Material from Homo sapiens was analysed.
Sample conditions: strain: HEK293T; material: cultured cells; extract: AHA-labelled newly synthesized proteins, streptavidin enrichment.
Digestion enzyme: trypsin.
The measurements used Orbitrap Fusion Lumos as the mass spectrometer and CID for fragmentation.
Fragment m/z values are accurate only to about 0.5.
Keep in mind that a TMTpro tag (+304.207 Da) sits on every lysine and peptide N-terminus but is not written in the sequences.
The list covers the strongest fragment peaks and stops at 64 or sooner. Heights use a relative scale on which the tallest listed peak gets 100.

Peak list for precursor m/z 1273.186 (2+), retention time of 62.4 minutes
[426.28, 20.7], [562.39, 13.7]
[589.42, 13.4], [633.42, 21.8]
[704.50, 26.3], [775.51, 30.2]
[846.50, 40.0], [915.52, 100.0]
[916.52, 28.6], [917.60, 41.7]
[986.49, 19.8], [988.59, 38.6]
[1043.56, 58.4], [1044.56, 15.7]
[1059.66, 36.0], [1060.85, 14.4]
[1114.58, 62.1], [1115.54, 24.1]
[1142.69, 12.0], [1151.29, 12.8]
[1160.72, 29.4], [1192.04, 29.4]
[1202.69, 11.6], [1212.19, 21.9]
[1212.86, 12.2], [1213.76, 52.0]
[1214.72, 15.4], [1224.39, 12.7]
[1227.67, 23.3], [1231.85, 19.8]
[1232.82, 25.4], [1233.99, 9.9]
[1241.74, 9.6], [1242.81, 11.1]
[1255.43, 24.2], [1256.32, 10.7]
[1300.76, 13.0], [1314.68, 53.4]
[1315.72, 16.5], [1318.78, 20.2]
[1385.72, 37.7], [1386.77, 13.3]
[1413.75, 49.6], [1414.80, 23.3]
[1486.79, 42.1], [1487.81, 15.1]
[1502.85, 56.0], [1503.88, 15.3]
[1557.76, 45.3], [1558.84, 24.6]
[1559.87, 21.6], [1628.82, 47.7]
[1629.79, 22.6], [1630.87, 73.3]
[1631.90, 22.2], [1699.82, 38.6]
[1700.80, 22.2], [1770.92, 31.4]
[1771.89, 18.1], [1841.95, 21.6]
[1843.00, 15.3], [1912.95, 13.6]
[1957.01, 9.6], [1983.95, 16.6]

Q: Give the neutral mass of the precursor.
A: Result 2544.357 Da; calc: (m/z − 1.00728) × 2.

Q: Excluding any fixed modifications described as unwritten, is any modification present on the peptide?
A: No, none to report.

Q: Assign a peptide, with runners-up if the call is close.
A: {"GTVAAAAAAATASIAGAPTQYPPGR": "99%"}

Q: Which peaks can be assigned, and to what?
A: 915.52: y8 | 1630.87: b17 | 1114.58: y11 | 1043.56: y10 | 1502.85: b15 | 1314.68: y13 | 1213.76: b12-H2O | 1413.75: b14-H2O | 1628.82: y17 | 1557.76: y16 | 1486.79: y15 | 917.60: b8 | 846.50: b7 | 988.59: b9 | 1699.82: y18 | 1385.72: y14 | 1059.66: b10 | 1770.92: y19 | 775.51: b6 | 1160.72: b11 | 916.52: y8+i | 704.50: b5 | 1558.84: y16+i | 1115.54: y11+i | 1414.80: b14-H2O+i | 1227.67: y12 | 1629.79: y17+i | 1631.90: b17+i | 1700.80: y18+i | 633.42: b4 | 1841.95: y20 | 426.28: y4 | 1318.78: b13 | 986.49: y9 | 1231.85: b12 | 1771.89: y19+i | 1983.95: y22 | 1315.72: y13+i | 1044.56: y10+i | 1214.72: b12-H2O+i | 1503.88: b15+i | 1843.00: y20+i | 1487.81: y15+i | 1060.85: b10+i | 562.39: b3 | 1912.95: y21 | 589.42: y5 | 1386.77: y14+i | 1300.76: b13-H2O | 1142.69: b11-H2O | 1957.01: b20

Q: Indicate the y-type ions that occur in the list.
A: y4, y5, y8, y9, y10, y11, y12, y13, y14, y15, y16, y17, y18, y19, y20, y21 and y22.

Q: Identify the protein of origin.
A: Small nuclear ribonucleoprotein-associated proteins B and B' (SNRPB, P14678), residues 148 to 172.